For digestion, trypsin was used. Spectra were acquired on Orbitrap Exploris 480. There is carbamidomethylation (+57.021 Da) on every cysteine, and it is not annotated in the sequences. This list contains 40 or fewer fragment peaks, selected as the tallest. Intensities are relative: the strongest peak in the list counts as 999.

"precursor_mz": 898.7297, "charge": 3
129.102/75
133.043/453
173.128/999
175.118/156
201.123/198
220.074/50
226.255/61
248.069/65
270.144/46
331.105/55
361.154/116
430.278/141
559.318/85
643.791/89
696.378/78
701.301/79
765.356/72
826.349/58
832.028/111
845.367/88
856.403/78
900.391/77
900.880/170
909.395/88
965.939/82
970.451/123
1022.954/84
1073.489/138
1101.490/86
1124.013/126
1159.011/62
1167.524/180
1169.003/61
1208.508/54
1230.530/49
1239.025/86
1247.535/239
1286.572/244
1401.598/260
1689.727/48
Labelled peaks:
- 175.118: y1 +R
- 430.278: y4 +GVV
- 559.318: y5 +E
- 696.378: y6 +H
- 856.403: y7 +C
- 970.451: y8 +N
- 1101.490: y9 +M
- 1286.572: y11 +GQ
- 643.791: y11^2
- 1401.598: y12 +N(deam)
- 701.301: y12^2
- 765.356: y13^2 +K
- 1689.727: y14 +C
- 845.367: y14^2
- 909.395: y15^2 +Q
- 965.939: y16^2 +I
- 1022.954: y17^2 +N
- 1073.489: y18^2 +T
- 1124.013: y19^2 +T
- 1167.524: y20^2 +S
- 1247.535: y21^2 +C
- 832.028: y21^3
- 201.123: b2 +SI
- 361.154: b3 +C
- 900.391: y15-H2O^2
- 900.880: y15-NH3^2
- 1159.011: y20-NH3^2
- 1239.025: y21-NH3^2
- 173.128: a2
- 220.074: int CS-CO
- 248.069: int CS
- 133.043: immonium C(cam)
Rank 1: SICSTTNIQCKN(deam)GQMNCHEGVVR
Chance of being right: 0.99
Formula: C105H176N36O39S4
Theoretical neutral mass: 2693.1778 Da
Error: -3.9 ppm
Intensity explained: 92%
Bond coverage: 18 of 22
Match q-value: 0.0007
Precursor neutral mass: 2693.167 Da
Order not shown by the fragments: S1-I2, G13-Q14, G20-V22